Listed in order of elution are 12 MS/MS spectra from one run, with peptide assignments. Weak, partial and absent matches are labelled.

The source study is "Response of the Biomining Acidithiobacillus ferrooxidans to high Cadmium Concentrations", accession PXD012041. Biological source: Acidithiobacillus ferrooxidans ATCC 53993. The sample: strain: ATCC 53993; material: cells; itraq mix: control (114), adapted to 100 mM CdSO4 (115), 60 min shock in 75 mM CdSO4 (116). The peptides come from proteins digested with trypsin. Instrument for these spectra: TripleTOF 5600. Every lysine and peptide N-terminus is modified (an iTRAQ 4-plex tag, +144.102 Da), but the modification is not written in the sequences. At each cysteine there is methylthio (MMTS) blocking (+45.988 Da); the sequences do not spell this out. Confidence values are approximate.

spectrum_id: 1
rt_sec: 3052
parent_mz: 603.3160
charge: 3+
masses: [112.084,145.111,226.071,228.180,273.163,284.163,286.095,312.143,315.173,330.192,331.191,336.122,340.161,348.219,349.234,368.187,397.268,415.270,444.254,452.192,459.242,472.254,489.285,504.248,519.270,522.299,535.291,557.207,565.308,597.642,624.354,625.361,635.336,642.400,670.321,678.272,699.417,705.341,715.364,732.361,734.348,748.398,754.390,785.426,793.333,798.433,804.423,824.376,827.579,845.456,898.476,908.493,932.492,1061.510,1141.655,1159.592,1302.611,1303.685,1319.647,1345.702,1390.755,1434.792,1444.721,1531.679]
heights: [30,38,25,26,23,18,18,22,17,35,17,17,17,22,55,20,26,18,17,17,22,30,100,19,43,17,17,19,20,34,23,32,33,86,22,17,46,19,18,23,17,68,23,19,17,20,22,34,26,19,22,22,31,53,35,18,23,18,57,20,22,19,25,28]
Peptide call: LRIDEGRGYDAAATR
Probability: 0.25
Peak assignments:
* 489.285 = y5
* 642.400 = b4
* 519.270 = y10^2+
* 145.111 = whole tag
* 597.642 = parent-NH3^3+
* 824.376 = y8
* 472.254 = y5-NH3
* 397.268 = b2-NH3
* 1444.721 = b12-NH3

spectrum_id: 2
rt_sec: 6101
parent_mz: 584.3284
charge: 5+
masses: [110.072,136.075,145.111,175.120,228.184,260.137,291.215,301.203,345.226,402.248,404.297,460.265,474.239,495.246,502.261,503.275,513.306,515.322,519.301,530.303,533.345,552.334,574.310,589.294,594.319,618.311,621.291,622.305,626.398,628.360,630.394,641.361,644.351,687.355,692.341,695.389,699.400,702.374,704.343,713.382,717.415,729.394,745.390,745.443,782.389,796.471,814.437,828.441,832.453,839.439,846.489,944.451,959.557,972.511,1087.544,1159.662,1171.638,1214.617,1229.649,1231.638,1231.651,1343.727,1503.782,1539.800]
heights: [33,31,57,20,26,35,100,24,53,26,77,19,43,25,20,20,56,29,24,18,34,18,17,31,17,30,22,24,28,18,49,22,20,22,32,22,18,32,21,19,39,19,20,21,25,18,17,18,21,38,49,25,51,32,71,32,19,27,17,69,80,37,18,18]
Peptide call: no reliable match

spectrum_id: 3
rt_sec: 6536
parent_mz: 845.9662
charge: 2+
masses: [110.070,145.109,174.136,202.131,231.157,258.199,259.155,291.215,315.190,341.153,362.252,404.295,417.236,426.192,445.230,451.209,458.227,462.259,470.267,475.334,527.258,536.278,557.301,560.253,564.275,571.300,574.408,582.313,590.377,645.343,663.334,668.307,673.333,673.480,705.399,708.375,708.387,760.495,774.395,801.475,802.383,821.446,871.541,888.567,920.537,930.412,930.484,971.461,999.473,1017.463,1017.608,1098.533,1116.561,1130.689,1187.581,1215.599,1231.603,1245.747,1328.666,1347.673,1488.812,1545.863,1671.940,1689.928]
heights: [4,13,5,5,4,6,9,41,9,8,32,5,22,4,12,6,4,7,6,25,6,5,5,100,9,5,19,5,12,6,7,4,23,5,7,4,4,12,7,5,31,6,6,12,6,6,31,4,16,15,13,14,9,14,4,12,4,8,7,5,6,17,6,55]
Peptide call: unassigned

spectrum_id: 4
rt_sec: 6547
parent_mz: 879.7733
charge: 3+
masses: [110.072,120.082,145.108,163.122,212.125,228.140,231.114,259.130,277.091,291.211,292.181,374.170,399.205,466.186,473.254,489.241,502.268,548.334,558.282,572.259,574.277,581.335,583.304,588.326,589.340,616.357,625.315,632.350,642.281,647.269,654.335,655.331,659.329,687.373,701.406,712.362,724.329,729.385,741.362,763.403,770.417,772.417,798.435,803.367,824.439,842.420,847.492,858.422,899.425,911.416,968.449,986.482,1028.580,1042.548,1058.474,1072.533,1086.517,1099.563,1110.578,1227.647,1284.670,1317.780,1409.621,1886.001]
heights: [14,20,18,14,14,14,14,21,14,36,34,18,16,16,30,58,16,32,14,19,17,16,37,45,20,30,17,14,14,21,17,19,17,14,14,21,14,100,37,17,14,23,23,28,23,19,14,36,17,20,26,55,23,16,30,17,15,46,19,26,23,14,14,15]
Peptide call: none found

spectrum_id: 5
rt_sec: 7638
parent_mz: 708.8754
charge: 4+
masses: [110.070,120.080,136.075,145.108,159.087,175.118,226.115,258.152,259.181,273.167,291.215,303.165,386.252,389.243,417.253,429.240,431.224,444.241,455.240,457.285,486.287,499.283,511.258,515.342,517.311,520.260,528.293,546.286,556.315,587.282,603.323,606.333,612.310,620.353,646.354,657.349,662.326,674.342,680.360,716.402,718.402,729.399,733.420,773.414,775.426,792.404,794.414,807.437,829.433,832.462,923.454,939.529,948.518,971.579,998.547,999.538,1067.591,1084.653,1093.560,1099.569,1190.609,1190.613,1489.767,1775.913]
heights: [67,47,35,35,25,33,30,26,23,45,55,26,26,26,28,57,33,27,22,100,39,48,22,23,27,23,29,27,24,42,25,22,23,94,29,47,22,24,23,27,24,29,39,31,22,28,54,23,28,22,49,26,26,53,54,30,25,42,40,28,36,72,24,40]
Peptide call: none found

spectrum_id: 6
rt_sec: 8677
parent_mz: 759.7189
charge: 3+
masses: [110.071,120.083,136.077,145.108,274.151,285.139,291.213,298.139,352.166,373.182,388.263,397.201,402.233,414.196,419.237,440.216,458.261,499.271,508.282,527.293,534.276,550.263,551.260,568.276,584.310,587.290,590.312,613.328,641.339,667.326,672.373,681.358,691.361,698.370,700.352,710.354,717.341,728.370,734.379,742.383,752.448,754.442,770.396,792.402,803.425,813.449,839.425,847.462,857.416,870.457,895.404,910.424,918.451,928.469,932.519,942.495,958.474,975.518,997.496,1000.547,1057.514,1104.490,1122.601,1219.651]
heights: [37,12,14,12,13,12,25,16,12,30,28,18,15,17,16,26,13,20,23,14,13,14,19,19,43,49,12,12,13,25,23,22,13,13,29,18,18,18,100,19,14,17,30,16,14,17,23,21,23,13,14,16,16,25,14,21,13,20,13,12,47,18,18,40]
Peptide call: EELRHGMSTRAAIDAGFK
Probability: 0.35
Peak assignments:
* 110.071 = imm. H
* 291.213 = y1
* 672.373 = b4
* 681.358 = y5
* 742.383 = b12^2+
* 792.402 = b5-NH3
* 803.425 = y14^2+
* 274.151 = b1
* 997.496 = b7
* 120.083 = imm. F
* 145.108 = whole tag

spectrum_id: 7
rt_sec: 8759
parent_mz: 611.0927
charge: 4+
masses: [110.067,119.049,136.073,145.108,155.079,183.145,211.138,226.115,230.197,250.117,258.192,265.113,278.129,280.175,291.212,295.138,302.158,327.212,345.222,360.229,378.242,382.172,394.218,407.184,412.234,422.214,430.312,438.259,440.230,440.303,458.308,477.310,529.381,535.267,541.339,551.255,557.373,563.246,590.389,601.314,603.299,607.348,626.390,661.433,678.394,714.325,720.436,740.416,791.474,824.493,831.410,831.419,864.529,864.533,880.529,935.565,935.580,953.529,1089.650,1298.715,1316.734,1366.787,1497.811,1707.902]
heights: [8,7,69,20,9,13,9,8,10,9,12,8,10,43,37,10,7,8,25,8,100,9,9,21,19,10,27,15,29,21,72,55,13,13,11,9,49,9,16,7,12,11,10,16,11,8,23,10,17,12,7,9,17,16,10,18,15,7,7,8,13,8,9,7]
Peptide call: TGHYVEMIDAGLLSLRPGVLR
Probability: 0.60
Peak assignments:
* 136.073 = imm. Y
* 440.230 = b3
* 145.108 = whole tag
* 412.234 = a3
* 603.299 = b4
* 541.339 = y5
* 880.529 = y8-NH3
* 626.390 = y12^2+
* 110.067 = imm. H
* 1366.787 = y13
* 302.158 = b4^2+
* 831.410 = b6

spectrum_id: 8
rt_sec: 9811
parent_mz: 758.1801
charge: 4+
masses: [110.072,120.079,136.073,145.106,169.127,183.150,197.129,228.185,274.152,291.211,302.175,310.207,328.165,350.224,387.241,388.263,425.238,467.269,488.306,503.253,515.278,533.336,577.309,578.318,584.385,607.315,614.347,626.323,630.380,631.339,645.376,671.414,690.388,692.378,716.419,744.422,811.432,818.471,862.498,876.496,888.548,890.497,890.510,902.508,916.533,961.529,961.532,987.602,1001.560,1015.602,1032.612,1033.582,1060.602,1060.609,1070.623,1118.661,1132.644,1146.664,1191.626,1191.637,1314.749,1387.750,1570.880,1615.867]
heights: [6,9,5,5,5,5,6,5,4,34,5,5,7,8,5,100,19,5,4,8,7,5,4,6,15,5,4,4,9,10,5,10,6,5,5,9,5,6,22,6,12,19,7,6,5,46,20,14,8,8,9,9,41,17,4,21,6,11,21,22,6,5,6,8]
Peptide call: none found

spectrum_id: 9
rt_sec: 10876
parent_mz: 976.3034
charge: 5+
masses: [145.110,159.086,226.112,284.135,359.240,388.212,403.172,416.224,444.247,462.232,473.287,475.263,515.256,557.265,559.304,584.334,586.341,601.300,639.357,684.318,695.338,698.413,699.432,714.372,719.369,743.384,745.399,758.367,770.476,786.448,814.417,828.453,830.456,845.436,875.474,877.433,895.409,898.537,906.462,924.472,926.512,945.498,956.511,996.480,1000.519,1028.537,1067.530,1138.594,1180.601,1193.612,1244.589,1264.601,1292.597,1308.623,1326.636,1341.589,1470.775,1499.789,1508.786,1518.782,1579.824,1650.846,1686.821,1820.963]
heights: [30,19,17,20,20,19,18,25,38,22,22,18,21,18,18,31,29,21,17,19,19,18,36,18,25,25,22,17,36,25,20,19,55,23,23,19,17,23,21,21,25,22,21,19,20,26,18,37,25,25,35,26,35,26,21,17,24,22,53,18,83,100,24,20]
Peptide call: unassigned

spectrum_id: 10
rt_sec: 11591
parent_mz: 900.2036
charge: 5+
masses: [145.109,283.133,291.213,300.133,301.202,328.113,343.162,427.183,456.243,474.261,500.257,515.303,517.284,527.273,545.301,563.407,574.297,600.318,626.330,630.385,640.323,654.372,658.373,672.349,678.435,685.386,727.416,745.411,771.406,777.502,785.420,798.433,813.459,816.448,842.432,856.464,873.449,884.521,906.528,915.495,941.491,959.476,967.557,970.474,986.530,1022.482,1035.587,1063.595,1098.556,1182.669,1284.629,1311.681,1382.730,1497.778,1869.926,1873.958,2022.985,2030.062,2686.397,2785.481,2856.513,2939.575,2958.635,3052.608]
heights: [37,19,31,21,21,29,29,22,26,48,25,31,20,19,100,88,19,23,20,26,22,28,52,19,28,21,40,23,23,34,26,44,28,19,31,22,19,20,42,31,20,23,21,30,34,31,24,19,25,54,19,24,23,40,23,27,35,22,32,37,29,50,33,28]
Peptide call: none found

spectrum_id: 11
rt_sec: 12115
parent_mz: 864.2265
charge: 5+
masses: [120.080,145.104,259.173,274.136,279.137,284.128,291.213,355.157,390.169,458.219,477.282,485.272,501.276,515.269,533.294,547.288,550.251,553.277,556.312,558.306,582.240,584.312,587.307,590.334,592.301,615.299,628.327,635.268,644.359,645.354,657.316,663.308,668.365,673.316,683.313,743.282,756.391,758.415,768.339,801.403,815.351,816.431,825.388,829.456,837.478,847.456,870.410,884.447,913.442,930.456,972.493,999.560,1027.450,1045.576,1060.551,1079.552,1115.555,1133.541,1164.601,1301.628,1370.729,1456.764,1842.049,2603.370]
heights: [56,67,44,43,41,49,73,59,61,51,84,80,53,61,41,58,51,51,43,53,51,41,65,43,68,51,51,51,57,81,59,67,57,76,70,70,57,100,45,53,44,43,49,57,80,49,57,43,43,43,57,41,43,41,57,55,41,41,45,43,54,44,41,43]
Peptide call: unassigned

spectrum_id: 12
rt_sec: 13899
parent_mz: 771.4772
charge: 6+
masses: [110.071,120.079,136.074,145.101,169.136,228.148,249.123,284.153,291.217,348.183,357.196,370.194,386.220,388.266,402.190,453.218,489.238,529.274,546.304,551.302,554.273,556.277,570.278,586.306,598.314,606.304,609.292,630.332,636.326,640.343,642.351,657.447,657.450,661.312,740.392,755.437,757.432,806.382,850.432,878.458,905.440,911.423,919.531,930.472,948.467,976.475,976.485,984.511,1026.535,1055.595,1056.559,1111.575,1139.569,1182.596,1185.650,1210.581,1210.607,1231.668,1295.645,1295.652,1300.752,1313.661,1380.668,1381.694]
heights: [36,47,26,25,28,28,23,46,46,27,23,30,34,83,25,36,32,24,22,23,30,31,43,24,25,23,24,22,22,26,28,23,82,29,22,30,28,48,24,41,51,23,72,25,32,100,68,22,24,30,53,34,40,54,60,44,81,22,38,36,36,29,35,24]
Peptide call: no peptide assigned